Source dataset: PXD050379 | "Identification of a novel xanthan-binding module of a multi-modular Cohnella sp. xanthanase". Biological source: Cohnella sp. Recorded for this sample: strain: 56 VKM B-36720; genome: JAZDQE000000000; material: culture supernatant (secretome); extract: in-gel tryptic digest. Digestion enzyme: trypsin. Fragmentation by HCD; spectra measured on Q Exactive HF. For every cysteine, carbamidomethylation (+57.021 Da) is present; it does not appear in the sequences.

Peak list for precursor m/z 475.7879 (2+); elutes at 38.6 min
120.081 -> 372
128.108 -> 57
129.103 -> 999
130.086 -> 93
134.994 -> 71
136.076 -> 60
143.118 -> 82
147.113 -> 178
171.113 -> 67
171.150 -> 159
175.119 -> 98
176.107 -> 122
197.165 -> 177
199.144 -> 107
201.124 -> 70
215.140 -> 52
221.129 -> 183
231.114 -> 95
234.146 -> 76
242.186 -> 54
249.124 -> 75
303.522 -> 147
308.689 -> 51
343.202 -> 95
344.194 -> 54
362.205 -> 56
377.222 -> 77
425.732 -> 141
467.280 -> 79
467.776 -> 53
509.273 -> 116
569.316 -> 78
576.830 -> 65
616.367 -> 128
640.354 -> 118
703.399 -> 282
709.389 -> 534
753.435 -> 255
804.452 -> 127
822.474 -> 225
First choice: KISLFQSK - 99%
Modifications: none; Mass error: +1.7 ppm; Intensity explained: 48%; Cleavages seen: 6 of 7; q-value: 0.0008; Observed mass: 949.561 Da; Stretches of unproven order: S3-L4
Annotated peaks: 147.113 [y1] | 234.146 [y2] | 362.205 [y3] | 509.273 [y4] | 709.389 [y6] | 822.474 [y7] | 242.186 [b2] | 129.103 [y1-H2O] | 130.086 [y1-NH3] | 344.194 [y3-H2O] | 467.280 [precursor-NH3^2+] | 120.081 [imm(F)]